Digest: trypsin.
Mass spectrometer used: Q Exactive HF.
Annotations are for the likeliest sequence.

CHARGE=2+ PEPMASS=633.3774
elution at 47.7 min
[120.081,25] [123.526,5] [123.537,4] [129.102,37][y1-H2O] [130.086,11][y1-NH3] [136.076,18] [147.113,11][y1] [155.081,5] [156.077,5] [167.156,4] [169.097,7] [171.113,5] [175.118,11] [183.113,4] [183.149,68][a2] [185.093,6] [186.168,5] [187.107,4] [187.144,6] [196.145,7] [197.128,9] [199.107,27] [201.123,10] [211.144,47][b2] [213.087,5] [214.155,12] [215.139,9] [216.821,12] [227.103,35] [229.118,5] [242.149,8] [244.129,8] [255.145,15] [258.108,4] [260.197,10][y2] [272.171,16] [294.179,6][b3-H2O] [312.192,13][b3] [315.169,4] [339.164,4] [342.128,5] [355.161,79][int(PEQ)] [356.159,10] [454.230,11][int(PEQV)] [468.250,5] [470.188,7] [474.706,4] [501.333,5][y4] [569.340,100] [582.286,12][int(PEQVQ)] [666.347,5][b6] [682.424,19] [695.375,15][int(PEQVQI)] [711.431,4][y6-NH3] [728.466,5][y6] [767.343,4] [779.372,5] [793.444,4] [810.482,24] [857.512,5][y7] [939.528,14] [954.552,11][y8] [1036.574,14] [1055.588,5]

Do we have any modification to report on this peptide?
No reportable modification.

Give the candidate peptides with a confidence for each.
PLTPEQVQIIK
Match confidence: secure

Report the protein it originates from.
nitric oxide dioxygenase (IFM46972_02125, A0A8H3RJS4, Aspergillus udagawae), residues 2 to 12; number of other genes with the same peptide: 5.